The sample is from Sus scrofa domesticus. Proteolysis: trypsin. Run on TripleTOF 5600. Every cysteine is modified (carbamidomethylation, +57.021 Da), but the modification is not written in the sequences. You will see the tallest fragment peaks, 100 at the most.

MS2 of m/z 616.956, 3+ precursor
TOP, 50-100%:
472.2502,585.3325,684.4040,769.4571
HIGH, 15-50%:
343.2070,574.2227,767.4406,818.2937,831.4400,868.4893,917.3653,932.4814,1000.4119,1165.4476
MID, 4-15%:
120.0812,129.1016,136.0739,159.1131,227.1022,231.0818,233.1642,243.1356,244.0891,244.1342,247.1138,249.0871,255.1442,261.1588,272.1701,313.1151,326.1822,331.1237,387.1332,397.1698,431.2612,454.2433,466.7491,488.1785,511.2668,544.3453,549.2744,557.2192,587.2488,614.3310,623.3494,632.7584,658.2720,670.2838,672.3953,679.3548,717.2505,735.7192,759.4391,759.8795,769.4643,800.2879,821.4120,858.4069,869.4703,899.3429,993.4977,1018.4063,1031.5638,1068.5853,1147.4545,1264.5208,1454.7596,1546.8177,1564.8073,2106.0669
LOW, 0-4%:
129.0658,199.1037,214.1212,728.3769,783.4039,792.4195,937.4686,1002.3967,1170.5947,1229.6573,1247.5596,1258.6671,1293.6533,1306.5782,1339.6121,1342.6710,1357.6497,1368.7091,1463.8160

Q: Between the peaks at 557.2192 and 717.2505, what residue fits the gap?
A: That is a gap of 160.0313, so it matches cysteine (C) with carbamidomethylation (residue mass 160.0306).

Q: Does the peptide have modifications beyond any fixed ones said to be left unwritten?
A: Yes. Reportable: oxidation on M11.

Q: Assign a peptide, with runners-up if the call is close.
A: AGDSPECTVTM[+15.9949]VLEAPR
Probability: 99%

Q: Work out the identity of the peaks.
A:
| m/z | ion |
|---|---|
| 129.0658 | b2 |
| 227.1022 | int(PE) |
| 243.1356 | int(LE) |
| 244.0891 | b3 |
| 255.1442 | y2-17 |
| 272.1701 | y2 |
| 313.1151 | b4-18 |
| 326.1822 | y3-17 |
| 331.1237 | b4 |
| 343.2070 | y3 |
| 387.1332 | int(PEC) |
| 454.2433 | y4-18 |
| 466.7491 | y8^2 |
| 472.2502 | y4 |
| 488.1785 | int(PECT) |
| 557.2192 | b6 |
| 585.3325 | y5 |
| 587.2488 | int(PECTV) |
| 684.4040 | y6 |
| 717.2505 | b7 |
| 759.8795 | y13^2 |
| 767.4406 | y7-64 |
| 800.2879 | b8-18 |
| 818.2937 | b8 |
| 831.4400 | y7 |
| 868.4893 | y8-64 |
| 899.3429 | b9-18 |
| 917.3653 | b9 |
| 932.4814 | y8 |
| 1000.4119 | b10-18 |
| 1018.4063 | b10 |
| 1031.5638 | y9 |
| 1147.4545 | b11-18 |
| 1165.4476 | b11 |
| 1264.5208 | b12 |

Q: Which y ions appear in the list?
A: y2, y3, y4, y5, y6, y7, y8, y9 and y13.

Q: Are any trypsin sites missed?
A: There are none.